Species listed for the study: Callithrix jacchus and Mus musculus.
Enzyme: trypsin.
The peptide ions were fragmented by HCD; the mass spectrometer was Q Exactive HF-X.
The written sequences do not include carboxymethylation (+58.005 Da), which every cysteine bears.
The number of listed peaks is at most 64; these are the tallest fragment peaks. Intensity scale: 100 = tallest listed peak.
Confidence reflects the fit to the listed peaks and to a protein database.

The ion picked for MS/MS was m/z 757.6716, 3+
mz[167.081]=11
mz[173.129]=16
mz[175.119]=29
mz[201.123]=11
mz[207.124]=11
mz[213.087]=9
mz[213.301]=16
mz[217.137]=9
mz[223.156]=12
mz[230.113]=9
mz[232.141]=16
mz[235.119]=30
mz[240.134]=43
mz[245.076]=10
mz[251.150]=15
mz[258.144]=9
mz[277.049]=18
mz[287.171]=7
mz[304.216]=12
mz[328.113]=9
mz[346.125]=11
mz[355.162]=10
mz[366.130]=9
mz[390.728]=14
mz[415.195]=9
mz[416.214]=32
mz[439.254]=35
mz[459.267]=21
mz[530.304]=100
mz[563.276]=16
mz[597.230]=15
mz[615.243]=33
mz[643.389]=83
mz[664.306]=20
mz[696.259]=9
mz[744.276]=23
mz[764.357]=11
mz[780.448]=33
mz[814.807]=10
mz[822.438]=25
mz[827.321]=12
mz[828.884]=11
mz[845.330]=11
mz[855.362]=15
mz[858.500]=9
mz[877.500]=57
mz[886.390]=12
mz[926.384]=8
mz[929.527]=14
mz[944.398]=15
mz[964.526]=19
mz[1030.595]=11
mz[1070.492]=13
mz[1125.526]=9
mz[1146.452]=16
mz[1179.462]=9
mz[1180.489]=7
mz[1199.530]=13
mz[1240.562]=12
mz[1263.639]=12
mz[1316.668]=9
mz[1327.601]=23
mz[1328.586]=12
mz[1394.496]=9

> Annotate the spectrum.
m/z 175.119: y1
m/z 232.141: y2
m/z 459.267: y4
m/z 530.304: y5
m/z 643.389: y6
m/z 780.448: y7
m/z 390.728: y7^2
m/z 877.500: y8
m/z 439.254: y8^2
m/z 964.526: y9
m/z 1125.526: y10
m/z 563.276: y10^2
m/z 1240.562: y11
m/z 1327.601: y12
m/z 664.306: y12^2
m/z 764.357: y14^2
m/z 828.884: y15^2
m/z 886.390: y16^2
m/z 615.243: b5
m/z 744.276: b6
m/z 845.330: b7
m/z 944.398: b8
m/z 1146.452: b10
m/z 1394.496: b12
m/z 814.807: b14^2
m/z 597.230: b5-18
m/z 827.321: b7-18
m/z 926.384: b8-18
m/z 173.129: int TV-28
m/z 201.123: int TV
m/z 207.124: int PH-28
m/z 223.156: int HI-28
m/z 235.119: int PH
m/z 240.134: int EK-18
m/z 245.076: int DE
m/z 251.150: int HI
m/z 258.144: int EK
m/z 277.049: int DC
m/z 328.113: int DET-18
m/z 346.125: int DET

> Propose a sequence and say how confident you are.
(-17.03)-QMEKDETVSDCSPHIANIGR (99%)

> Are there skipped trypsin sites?
The missed-cleavage count is 1, with no cut after K4.

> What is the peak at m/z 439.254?
The ion y8^2 accounts for m/z 439.254: the last 8 residues (PHIANIGR), charge 2+.